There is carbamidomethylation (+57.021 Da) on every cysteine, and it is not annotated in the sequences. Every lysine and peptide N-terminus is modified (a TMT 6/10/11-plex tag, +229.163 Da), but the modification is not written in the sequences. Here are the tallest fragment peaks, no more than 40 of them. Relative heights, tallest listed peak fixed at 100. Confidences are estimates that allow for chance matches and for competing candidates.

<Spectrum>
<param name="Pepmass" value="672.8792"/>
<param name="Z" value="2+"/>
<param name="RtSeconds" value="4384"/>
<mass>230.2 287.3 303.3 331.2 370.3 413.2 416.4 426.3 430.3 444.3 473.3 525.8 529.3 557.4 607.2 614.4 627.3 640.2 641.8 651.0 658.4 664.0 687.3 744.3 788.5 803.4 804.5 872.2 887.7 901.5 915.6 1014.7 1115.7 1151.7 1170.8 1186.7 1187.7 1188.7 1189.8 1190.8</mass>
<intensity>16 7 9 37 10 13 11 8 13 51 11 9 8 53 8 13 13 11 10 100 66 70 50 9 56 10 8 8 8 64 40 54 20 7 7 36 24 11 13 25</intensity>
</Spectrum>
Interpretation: TIITPCPTGR, very strong, 99%
Modifications: only the fixed ones
Calculated monoisotopic mass: 1343.7434 Da
Source protein: Ion-transporting P-type ATPase (PAPYR_761, A0ABQ8UUE7)
Species: Paratrimastix pyriformis
Neutral mass: 1343.744 Da
Order taken from the database: P5-C6, P7-G9
Fragment annotation: precursor-H2O 2+ at 664.0, b4 at 658.4, y8 at 901.5, y7 at 788.5, y9 at 1014.7, b3 at 557.4, b2 at 444.3, y6 at 687.3, b6 at 915.6, b1 at 331.2, y4-NH3 at 413.2, y4 at 430.3, a2 at 416.4, a1 at 303.3, b2-H2O at 426.3, a3 at 529.3, b9 at 1170.8

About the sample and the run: Organism(s): Paratrimastix pyriformis. Conditions of this sample: material: cells; tmt channels: differential centrifugation subcellular fractions (LOPIT). Enzyme used for proteolysis: trypsin. Which instrument and fragmentation? Orbitrap Fusion and CID. Low-resolution MS/MS; allow 0.5 m/z on fragment masses.